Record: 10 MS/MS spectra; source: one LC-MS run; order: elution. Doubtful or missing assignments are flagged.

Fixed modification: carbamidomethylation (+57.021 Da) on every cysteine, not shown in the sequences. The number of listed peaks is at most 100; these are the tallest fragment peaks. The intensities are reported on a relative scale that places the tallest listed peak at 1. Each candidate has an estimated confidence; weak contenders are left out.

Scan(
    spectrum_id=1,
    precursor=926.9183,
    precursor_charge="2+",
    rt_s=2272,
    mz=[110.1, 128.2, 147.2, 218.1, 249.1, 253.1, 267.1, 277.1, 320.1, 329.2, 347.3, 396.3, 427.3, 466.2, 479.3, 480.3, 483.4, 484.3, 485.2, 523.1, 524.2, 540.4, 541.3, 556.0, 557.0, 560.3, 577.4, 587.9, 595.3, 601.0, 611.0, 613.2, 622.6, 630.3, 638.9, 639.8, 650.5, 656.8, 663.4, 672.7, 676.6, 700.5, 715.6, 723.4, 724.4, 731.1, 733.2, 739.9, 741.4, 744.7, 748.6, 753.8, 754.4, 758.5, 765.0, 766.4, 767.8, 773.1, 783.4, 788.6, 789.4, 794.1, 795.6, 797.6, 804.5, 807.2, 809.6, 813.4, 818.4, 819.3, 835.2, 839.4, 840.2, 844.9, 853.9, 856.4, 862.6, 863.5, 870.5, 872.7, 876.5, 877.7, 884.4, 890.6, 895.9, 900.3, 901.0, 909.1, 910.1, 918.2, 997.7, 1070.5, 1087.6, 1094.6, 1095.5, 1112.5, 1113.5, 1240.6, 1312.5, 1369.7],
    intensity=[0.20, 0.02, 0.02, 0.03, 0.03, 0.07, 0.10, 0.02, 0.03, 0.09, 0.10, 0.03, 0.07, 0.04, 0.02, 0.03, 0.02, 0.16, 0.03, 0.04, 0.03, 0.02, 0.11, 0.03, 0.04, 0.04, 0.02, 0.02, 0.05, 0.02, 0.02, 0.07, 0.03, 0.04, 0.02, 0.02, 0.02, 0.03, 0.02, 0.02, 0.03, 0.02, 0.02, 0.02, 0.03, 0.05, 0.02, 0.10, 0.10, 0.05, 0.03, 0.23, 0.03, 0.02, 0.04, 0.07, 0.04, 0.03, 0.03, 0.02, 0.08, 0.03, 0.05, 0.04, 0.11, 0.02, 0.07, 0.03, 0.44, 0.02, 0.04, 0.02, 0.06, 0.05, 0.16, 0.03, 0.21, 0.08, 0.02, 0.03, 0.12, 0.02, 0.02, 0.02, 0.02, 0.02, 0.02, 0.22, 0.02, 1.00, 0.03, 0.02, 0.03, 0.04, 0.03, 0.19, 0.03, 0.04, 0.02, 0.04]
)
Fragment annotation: 147.2 (y1) | 218.1 (y2) | 347.3 (y3) | 484.3 (y4) | 613.2 (y5) | 741.4 (y6) | 856.4 (y7) | 1087.6 (y9) | 1312.5 (y11) | 656.8 (y11++) | 427.3 (b3) | 541.3 (b4) | 766.4 (b6) | 1112.5 (b9) | 1240.6 (b10) | 1369.7 (b11) | 753.8 (b12++) | 818.4 (b13++) | 853.9 (b14++) | 329.2 (y3-H2O) | 595.3 (y5-H2O) | 723.4 (y6-H2O) | 724.4 (y6-NH3) | 839.4 (y7-NH3) | 1070.5 (y9-NH3) | 918.2 (precursor-H2O++) | 110.1 (imm. H) | 485.2 (y4 isotope) | 1113.5 (b9 isotope)
Proposed peptides:
- [+42.0106]-LRDNPQCADQEHEAK: 0.75

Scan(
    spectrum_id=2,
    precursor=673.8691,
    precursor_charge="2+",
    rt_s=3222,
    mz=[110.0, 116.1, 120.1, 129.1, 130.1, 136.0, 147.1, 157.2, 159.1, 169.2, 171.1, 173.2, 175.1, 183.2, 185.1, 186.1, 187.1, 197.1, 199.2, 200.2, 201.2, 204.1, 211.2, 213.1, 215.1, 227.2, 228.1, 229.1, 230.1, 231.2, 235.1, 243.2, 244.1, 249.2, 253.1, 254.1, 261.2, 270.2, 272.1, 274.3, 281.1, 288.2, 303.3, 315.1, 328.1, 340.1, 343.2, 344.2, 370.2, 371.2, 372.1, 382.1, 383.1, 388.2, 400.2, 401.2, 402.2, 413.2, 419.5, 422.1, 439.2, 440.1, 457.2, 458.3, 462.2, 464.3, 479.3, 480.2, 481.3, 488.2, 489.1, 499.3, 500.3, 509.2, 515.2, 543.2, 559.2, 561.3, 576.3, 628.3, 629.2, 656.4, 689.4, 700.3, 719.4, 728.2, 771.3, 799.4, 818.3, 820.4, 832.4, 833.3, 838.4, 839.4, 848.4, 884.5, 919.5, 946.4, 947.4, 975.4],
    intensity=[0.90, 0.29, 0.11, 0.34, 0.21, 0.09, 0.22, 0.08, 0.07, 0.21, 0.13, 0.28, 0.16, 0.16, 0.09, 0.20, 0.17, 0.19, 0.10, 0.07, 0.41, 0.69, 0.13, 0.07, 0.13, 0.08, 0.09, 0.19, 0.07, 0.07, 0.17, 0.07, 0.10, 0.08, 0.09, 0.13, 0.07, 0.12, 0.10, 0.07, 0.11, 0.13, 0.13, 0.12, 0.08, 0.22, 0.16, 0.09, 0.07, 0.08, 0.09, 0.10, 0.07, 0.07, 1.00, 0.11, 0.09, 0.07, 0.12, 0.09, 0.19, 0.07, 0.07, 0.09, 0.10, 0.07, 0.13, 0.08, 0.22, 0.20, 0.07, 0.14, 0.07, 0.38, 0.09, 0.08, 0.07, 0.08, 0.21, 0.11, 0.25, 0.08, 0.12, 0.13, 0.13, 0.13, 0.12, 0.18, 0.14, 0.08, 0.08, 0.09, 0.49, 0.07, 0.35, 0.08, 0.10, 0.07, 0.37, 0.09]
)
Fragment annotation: 147.1 (y1) | 204.1 (y2) | 303.3 (y3) | 400.2 (y4) | 499.3 (y5) | 628.3 (y6) | 371.2 (y7++) | 838.4 (y8) | 488.2 (y9++) | 229.1 (b2) | 372.1 (b3) | 509.2 (b4) | 719.4 (b6) | 848.4 (b7) | 947.4 (b8) | 129.1 (y1-H2O) | 186.1 (y2-H2O) | 201.2 (a2) | 481.3 (y5-H2O or a4) | 110.0 (imm. H) | 401.2 (y4 isotope) | 839.4 (y8 isotope)
Proposed peptides:
- DLE[+14.0157]HPIEVPVGK: 0.90
Modifications: methylation on E3 | Calculated monoisotopic mass: 1345.7242 Da | Cleavages seen: 10 of 11

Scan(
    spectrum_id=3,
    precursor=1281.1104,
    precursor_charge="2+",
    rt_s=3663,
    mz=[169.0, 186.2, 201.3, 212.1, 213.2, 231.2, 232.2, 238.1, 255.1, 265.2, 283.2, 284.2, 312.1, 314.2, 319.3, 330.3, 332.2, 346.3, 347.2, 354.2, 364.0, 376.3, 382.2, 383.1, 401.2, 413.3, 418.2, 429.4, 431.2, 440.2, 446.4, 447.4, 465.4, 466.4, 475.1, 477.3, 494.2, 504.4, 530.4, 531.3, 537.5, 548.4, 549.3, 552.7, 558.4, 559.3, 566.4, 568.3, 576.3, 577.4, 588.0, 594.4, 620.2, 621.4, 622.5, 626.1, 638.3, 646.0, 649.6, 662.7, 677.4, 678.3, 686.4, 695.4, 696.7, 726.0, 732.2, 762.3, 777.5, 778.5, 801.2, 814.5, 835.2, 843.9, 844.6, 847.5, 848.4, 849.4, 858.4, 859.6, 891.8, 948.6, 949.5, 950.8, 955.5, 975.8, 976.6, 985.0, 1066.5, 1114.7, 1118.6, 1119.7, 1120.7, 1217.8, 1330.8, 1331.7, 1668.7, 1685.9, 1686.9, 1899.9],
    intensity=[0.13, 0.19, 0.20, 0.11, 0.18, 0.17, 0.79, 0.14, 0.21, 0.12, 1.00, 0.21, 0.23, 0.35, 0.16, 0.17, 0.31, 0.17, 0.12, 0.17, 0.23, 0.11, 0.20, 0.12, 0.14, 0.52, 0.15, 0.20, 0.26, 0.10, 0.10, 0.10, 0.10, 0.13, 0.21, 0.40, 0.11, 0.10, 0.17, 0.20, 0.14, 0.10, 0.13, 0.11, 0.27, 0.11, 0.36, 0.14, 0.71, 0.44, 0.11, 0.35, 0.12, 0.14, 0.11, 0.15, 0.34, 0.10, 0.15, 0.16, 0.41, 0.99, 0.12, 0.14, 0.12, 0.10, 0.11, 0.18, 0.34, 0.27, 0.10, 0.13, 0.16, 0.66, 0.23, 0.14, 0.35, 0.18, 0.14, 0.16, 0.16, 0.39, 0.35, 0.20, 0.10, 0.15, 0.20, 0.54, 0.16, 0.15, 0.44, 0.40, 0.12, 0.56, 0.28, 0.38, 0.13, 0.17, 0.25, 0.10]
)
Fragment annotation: 232.2 (y2) | 346.3 (y3) | 576.3 (y5) | 677.4 (y6) | 847.5 (y8) | 948.6 (y9) | 1118.6 (y11) | 1330.8 (y13) | 1685.9 (y17) | 843.9 (y17++) | 201.3 (b2) | 330.3 (b3) | 431.2 (b4) | 594.4 (b5) | 762.3 (b7) | 558.4 (y5-H2O) | 312.1 (b3-H2O) | 413.3 (b4-H2O) | 858.4 (b8-H2O) | 955.5 (b9-H2O) | 1686.9 (a17)
Proposed peptides:
- VTETYPANPNGSPN[+0.9840]GITAVTTENGR: 0.60
- VTETYPANPNGSPNGITAVTTEN[+0.9840]GR: 0.30
Too few site-determining ions to place the modification firmly.

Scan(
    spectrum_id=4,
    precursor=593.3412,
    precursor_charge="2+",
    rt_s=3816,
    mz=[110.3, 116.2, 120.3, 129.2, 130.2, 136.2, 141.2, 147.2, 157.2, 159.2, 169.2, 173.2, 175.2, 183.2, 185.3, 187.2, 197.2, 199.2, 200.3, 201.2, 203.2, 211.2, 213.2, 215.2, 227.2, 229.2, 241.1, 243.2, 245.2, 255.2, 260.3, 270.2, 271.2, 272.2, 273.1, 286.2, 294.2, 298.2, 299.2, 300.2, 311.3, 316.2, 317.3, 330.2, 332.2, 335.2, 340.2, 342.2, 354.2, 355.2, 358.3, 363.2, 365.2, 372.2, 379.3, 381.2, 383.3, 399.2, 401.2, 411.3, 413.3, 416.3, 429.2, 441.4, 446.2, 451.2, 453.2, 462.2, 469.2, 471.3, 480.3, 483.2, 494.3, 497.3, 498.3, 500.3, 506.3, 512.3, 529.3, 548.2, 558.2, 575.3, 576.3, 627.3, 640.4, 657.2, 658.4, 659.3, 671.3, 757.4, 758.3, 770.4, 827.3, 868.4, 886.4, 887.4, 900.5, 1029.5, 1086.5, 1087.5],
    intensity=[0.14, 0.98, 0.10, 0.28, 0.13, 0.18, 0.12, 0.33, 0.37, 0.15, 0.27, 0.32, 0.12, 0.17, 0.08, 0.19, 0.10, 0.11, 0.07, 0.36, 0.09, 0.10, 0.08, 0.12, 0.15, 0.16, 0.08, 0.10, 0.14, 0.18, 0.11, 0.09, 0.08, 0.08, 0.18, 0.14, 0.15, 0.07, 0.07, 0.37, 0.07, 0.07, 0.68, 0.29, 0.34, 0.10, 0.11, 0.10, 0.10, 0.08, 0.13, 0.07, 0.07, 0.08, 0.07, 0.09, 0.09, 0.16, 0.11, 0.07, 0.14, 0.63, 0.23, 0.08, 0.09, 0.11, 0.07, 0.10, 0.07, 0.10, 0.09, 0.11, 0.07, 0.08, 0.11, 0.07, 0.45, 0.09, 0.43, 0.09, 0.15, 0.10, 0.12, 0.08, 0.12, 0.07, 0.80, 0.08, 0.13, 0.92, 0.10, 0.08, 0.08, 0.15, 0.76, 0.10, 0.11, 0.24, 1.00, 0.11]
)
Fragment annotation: none
Proposed peptides: unknown

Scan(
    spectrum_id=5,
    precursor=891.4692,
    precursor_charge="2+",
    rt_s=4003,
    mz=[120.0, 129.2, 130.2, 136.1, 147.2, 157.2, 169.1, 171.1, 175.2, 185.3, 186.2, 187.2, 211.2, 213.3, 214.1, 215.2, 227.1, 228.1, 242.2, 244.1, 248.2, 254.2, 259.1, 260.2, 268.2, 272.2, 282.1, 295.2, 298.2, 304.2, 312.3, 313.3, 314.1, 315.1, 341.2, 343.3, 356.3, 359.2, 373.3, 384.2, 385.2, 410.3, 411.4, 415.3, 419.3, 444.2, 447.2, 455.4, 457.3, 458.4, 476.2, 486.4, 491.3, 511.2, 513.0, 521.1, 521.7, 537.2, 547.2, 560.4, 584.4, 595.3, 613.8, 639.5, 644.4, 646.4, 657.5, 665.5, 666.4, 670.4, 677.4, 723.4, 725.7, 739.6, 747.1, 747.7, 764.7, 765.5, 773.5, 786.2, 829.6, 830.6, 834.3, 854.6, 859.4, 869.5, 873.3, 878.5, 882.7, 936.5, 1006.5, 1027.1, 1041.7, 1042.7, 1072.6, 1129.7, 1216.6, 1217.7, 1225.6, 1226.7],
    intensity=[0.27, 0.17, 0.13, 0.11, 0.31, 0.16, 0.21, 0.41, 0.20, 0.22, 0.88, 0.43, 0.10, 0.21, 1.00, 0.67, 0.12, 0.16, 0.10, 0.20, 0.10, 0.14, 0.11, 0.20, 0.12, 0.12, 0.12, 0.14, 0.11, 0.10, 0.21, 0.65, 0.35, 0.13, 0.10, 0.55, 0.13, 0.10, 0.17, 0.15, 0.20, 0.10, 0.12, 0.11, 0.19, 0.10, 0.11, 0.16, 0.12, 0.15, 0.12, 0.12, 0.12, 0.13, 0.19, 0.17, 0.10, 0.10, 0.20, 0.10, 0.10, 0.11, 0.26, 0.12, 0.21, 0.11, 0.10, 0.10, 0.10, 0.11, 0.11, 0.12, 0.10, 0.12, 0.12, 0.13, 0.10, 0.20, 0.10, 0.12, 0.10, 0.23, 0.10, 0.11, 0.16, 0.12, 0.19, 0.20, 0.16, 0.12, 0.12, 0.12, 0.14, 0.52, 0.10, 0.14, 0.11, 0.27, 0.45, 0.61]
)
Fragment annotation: 147.2 (y1) | 260.2 (y2) | 373.3 (y3) | 486.4 (y4) | 644.4 (y6) | 773.5 (y7) | 830.6 (y8) | 1042.7 (y10) | 1129.7 (y11) | 1226.7 (y12) | 214.1 (b2) | 313.3 (b3) | 384.2 (b4) | 129.2 (y1-H2O) | 242.2 (y2-H2O) | 295.2 (b3-H2O) | 723.4 (b8-NH3) | 186.2 (a2) | 356.3 (a4 or y3-NH3) | 882.7 (precursor-H2O++)
Proposed peptides:
- NVVAGDPSPDGQ[+0.9840]GTLLIK: 0.98
Modifications: deamidation on Q12 | Calculated monoisotopic mass: 1780.9207 Da | Cleavages seen: 13 of 17

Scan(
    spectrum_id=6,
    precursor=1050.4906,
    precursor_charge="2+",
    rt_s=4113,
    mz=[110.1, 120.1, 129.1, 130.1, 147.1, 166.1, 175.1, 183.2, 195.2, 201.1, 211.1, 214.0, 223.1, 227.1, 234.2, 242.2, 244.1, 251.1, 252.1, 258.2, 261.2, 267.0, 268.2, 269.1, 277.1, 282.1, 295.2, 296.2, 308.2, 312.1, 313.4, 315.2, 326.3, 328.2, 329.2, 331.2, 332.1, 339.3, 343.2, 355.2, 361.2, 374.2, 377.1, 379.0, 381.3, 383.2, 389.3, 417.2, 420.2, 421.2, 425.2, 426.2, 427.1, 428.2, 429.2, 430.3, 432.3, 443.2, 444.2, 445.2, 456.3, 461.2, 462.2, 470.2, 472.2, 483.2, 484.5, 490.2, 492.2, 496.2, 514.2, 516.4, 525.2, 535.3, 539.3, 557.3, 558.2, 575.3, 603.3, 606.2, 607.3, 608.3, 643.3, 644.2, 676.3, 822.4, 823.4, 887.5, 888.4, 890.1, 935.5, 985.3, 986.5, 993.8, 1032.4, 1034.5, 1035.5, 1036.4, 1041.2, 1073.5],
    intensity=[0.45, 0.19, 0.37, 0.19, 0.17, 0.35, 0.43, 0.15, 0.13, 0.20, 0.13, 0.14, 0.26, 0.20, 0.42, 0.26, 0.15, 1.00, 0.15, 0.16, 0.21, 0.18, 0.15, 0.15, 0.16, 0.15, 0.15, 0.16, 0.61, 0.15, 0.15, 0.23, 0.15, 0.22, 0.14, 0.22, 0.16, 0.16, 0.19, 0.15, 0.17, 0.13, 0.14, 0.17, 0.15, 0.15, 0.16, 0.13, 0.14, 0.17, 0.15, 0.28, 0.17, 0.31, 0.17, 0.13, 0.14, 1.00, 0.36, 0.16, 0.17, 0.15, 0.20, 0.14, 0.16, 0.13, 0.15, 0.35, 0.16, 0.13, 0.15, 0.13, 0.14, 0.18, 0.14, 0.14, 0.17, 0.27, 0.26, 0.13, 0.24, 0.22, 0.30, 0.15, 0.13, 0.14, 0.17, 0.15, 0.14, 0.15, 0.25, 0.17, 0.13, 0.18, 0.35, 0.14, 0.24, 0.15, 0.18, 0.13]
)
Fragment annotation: 175.1 (y1) | 443.2 (y4) | 643.3 (y6) | 887.5 (y8) | 1073.5 (y10) | 251.1 (b2) | 308.2 (b3) | 421.2 (b4) | 492.2 (b5) | 607.3 (b6) | 425.2 (y4-H2O) | 426.2 (y4-NH3) | 223.1 (a2) | 110.1 (imm. H) | 444.2 (y4 isotope) | 644.2 (y6 isotope)
Proposed peptides:
- IHGLADCMQ[+0.9840]GEMISLPGNR: 0.70
- IHGLADCMQGEMISLPGN[+0.9840]R: 0.15
Too few site-determining ions to place the modification firmly.

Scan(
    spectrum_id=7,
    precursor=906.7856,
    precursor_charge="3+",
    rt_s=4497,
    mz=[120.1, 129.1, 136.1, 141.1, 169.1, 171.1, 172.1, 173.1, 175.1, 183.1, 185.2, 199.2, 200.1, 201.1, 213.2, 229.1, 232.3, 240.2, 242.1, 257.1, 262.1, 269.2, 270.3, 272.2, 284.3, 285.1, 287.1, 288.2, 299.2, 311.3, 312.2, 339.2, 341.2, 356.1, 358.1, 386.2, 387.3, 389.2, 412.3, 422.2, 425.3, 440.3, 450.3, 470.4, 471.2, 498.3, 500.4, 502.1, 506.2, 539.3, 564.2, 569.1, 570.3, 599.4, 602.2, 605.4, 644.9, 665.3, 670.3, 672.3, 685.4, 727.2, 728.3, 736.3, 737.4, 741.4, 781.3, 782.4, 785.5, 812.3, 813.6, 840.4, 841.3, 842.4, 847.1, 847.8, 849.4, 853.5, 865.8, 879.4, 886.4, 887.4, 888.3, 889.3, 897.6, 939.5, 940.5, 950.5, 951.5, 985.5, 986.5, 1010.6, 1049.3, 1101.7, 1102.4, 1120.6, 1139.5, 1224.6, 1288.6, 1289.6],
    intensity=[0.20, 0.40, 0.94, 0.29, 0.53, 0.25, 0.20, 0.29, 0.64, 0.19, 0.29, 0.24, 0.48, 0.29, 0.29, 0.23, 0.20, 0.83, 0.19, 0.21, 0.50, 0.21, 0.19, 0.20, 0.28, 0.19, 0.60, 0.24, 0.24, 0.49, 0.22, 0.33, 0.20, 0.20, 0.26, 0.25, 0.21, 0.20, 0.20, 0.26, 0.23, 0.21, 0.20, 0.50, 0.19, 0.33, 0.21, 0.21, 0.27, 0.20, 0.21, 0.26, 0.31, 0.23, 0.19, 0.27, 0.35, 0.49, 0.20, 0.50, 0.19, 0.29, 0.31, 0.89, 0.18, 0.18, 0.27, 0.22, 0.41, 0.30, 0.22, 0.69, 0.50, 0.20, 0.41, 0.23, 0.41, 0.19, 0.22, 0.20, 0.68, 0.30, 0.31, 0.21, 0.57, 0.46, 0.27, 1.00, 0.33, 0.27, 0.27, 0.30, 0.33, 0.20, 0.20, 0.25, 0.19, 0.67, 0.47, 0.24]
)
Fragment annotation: 175.1 (y1) | 450.3 (y4) | 564.2 (y5) | 665.3 (y6) | 736.3 (y7) | 849.4 (y8) | 425.3 (y8++) | 950.5 (y9) | 1120.6 (y11) | 1288.6 (y13) | 644.9 (y13++) | 599.4 (b5) | 670.3 (b6) | 727.2 (b7) | 840.4 (b8) | 939.5 (b9) | 470.4 (b9++) | 1010.6 (b10) | 1139.5 (b11) | 570.3 (b11++) | 257.1 (a2) | 120.1 (imm. F) | 136.1 (imm. Y) | 737.4 (y7 isotope) | 940.5 (b9 isotope) | 951.5 (y9 isotope) | 1289.6 (y13 isotope)
Proposed peptides:
- FHANEAGIVAQ[+0.9840]AGYPAAVTIATNM[+15.9949]AGR: 0.80
- FHANEAGIVAQAGYPAAVTIATNM[+15.9949]AGR picked at isotope +1: 0.10
- FHAN[+0.9840]EAGIVAQAGYPAAVTIATNM[+15.9949]AGR: 0.05

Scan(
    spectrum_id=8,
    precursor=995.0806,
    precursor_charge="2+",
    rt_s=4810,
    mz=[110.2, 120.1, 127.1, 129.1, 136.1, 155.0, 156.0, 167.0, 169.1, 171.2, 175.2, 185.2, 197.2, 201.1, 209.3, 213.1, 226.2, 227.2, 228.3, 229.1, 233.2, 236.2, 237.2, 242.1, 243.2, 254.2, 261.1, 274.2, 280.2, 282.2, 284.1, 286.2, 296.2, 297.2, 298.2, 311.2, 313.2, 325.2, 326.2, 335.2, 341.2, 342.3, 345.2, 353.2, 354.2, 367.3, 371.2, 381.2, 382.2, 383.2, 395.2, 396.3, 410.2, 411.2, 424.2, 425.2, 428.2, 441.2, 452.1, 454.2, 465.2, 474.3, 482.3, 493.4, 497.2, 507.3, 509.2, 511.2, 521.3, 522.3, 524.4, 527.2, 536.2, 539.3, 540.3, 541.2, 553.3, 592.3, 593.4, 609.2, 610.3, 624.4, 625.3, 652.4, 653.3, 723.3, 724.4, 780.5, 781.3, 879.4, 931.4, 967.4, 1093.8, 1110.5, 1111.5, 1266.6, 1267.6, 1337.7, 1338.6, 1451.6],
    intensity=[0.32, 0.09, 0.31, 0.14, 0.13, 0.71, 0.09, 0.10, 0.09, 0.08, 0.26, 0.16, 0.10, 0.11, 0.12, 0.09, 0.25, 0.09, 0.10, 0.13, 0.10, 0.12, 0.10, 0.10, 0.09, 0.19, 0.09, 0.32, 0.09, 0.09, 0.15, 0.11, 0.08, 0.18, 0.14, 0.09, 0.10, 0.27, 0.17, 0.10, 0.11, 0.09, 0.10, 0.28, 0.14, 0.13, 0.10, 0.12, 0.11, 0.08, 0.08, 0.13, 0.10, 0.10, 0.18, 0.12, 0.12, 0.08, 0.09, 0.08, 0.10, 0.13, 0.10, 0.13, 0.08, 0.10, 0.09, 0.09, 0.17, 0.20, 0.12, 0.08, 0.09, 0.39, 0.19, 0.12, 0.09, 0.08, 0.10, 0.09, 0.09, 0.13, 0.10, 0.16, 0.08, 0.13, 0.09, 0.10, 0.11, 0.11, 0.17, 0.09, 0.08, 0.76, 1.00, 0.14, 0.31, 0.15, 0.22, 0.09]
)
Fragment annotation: 175.2 (y1) | 274.2 (y2) | 474.3 (y4) | 507.3 (y9++) | 1110.5 (y10) | 1266.6 (y12) | 1337.7 (y13) | 155.0 (b1) | 254.2 (b2) | 353.2 (b3) | 424.2 (b4) | 539.3 (b5) | 652.4 (b6) | 723.3 (b7) | 780.5 (b8) | 879.4 (b9) | 236.2 (b2-H2O) | 335.2 (b3-H2O) | 521.3 (b5-H2O) | 522.3 (b5-NH3) | 127.1 (a1) | 226.2 (a2) | 325.2 (a3) | 396.3 (a4) | 511.2 (a5) | 624.4 (a6) | 653.3 (b6 isotope)
Proposed peptides:
- [+26.0157]-KVVADIAGVPAQINIAEVR: 0.60

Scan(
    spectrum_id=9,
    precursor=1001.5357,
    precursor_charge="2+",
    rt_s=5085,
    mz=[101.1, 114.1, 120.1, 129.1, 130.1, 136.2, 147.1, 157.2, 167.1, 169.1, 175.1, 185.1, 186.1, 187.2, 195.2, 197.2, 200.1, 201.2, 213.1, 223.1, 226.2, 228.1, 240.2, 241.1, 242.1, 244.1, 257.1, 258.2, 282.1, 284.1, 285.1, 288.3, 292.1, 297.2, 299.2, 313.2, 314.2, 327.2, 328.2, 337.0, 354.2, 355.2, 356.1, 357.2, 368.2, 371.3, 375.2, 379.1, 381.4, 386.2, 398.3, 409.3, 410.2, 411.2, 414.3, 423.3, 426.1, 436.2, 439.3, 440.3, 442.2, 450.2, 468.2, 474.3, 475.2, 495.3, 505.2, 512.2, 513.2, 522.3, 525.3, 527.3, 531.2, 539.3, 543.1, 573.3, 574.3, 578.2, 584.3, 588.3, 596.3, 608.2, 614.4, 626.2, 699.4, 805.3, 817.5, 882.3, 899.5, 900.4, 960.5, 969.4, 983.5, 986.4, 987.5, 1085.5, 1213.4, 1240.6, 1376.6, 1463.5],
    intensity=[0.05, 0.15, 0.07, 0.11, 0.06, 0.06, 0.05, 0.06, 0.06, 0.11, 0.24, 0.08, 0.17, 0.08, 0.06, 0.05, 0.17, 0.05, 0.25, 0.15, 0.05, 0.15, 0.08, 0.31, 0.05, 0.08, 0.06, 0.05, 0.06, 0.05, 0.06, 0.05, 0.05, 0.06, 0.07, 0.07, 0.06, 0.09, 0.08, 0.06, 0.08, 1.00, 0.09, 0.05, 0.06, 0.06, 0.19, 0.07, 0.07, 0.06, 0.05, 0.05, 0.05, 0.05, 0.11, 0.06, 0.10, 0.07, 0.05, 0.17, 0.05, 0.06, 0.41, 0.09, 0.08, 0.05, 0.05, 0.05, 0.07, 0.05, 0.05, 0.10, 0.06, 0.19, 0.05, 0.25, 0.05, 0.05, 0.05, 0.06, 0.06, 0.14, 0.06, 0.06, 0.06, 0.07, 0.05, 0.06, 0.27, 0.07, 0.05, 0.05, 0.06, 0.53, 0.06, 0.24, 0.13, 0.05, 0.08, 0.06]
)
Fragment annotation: 175.1 (y1) | 288.3 (y2) | 375.2 (y3) | 474.3 (y4) | 573.3 (y5) | 986.4 (y9) | 1213.4 (y11) | 1376.6 (y12) | 241.1 (b2) | 355.2 (b3) | 468.2 (b4) | 539.3 (b5) | 626.2 (b6) | 157.2 (y1-H2O) | 969.4 (y9-NH3) | 223.1 (b2-H2O) | 450.2 (b4-H2O) | 522.3 (b5-NH3) | 608.2 (b6-H2O) | 114.1 (a1) | 213.1 (a2) | 327.2 (a3) | 440.3 (a4) | 899.5 (y8 or b8-H2O) | 1085.5 (y10 or b10-H2O) | 356.1 (b3 isotope) | 574.3 (y5 isotope) | 987.5 (y9 isotope)
Proposed peptides:
- [+42.0106]-VVNIASYQVSPNDVVSIR: 0.85
Modifications: acetylation on the N-terminus | Calculated monoisotopic mass: 2001.0531 Da | Cleavages seen: 12 of 17

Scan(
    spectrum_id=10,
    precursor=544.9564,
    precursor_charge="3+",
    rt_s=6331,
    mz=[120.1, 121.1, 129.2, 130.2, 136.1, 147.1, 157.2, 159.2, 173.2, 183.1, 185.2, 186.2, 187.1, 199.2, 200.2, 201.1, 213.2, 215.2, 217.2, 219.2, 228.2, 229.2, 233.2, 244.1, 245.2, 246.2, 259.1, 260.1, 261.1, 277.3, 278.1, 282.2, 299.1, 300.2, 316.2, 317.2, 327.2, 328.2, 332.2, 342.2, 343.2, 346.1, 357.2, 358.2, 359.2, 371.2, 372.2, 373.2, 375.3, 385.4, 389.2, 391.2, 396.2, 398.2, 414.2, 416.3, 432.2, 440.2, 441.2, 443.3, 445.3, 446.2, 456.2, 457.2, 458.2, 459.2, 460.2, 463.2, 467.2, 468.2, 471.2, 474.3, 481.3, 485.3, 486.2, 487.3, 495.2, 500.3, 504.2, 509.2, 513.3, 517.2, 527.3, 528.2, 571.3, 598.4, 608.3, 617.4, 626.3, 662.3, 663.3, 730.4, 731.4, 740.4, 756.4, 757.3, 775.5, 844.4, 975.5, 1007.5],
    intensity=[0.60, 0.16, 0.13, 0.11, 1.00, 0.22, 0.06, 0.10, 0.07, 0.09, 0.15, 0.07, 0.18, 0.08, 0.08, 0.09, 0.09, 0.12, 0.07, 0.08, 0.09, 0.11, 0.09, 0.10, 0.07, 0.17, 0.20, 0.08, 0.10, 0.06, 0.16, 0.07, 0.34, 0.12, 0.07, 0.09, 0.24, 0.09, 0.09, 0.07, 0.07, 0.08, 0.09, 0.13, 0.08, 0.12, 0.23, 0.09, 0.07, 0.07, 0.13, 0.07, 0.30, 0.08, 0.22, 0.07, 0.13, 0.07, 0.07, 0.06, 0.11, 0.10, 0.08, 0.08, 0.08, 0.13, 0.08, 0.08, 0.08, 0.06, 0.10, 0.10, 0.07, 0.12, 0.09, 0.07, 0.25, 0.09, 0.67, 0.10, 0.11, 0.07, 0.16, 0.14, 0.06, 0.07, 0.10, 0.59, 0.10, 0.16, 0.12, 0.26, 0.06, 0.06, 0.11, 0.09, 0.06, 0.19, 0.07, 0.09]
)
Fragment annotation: 147.1 (y1) | 246.2 (y2) | 389.2 (y3) | 504.2 (y4) | 617.4 (y5) | 730.4 (y6) | 844.4 (y7) | 1007.5 (y8) | 327.2 (b2) | 513.3 (b4) | 626.3 (b5) | 509.2 (b8++) | 228.2 (y2-H2O) | 229.2 (y2-NH3) | 371.2 (y3-H2O) | 372.2 (y3-NH3) | 396.2 (b3-H2O) | 495.2 (b4-H2O) | 608.3 (b5-H2O) | 443.3 (b7-H2O++) | 299.1 (a2) | 485.3 (a4) | 136.1 (imm. Y) | 731.4 (y6 isotope)
Proposed peptides:
- YYSVIYNLIDE[+14.0157]VK: 0.85
- YYSVIYNLID[+14.0157]EVK: 0.05
Too few site-determining ions to place the modification firmly.
Modifications: methylation on E11 | Calculated monoisotopic mass: 1631.8447 Da | Cleavages seen: 10 of 12

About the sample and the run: The biological material was derived from Salmonella phage SPN3US. Sample details: material: cells; medium: M9CA medium with glucose. The protease here was trypsin. MS instrument: Orbitrap Fusion Lumos. Fragment tolerance: 0.5 m/z.